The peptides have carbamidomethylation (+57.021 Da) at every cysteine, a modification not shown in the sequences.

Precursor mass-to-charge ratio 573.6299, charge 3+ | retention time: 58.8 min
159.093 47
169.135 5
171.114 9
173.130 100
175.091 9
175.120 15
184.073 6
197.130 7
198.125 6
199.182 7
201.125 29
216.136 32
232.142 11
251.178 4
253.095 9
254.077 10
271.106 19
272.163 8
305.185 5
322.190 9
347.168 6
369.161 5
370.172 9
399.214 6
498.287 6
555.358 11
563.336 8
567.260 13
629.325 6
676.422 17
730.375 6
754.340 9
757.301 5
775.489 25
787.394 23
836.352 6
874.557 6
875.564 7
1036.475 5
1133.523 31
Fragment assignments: {"y7+": 836.352, "y9+ +TV": 1036.475, "y10+ +P": 1133.523, "y10++": 567.260, "b2+ +SL": 201.125, "b3+ +A": 272.163, "a2+": 173.130}
Potential peptides: {"SLAVSKPTVNDDDMVK": "90%"}
Chemical formula: C72H123N19O27S
Theoretical neutral mass: 1717.8557 Da
Share of listed intensity explained: 34%
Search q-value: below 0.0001
Species: Bombyx mori
Neutral mass: 1717.868 Da
Residues whose order the peaks leave open: S1-L2, V4-K6, T8-V9, N10-K16

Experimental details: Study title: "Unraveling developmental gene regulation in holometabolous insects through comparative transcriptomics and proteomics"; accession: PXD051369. The sample analysed here came from Bombyx mori. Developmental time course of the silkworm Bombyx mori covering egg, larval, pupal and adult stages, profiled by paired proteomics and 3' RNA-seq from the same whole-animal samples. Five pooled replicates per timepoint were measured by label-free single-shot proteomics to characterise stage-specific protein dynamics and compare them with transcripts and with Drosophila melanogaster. The sample: material: whole animal; time: egg, freshly laid (white); stage: egg. Digestion: trypsin. Spectra were acquired by HCD fragmentation; the instrument was Orbitrap Exploris 480.